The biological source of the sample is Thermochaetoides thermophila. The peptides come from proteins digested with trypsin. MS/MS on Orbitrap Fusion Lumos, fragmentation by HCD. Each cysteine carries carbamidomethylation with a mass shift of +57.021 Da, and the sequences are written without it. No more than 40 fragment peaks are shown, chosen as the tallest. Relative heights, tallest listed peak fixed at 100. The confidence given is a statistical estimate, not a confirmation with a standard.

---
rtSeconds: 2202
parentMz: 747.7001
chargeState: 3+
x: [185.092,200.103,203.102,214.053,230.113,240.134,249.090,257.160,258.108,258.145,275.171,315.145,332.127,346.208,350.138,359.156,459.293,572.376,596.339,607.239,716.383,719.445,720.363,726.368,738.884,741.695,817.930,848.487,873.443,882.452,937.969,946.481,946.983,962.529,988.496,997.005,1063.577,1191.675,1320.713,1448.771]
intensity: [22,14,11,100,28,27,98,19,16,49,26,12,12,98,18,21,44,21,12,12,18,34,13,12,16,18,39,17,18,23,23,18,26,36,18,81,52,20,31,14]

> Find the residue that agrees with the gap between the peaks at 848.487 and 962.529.
The gap comes to 114.042. The residue that fits is asparagine (N), residue mass 114.043.

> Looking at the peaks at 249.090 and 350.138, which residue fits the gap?
The step is 101.048; threonine (T) has residue mass 101.048 and matches it.

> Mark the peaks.
y2 at 275.171, y3 at 346.208, y4 at 459.293, y5 at 572.376, y6 at 719.445, y7 at 848.487, y8 at 962.529, y9 at 1063.577, y10 at 1191.675, y10 2+ at 596.339, y11 at 1320.713, y12 at 1448.771, y13 2+ at 817.930, y14 2+ at 882.452, y15 2+ at 946.481, y16 2+ at 997.005, b2 at 249.090, b3 at 350.138, b5 at 607.239, y2-H2O at 257.160, y2-NH3 at 258.145, y12-NH3 2+ at 716.383, y14-H2O 2+ at 873.443, y15-NH3 2+ at 937.969, y16-NH3 2+ at 988.496, b2-CH4SO at 185.092, b3-H2O at 332.127, p-CH4SO 3+ at 726.368, p-H2O 3+ at 741.695, int. AQ at 200.103, int. TQ at 230.113, int. QE at 258.108, int. WQ at 315.145, int. TQE at 359.156, y15 2+ isotope at 946.983

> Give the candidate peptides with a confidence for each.
TM(ox)TQEWQEKTNEFLIAQK
Confidence: firm
Other candidates: none close

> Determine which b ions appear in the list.
b2, b3 and b5.

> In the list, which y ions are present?
y2, y3, y4, y5, y6, y7, y8, y9, y10, y11, y12, y13, y14, y15 and y16.

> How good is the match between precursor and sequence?
We calculate m/z 747.7001, so the error is +0.1 ppm.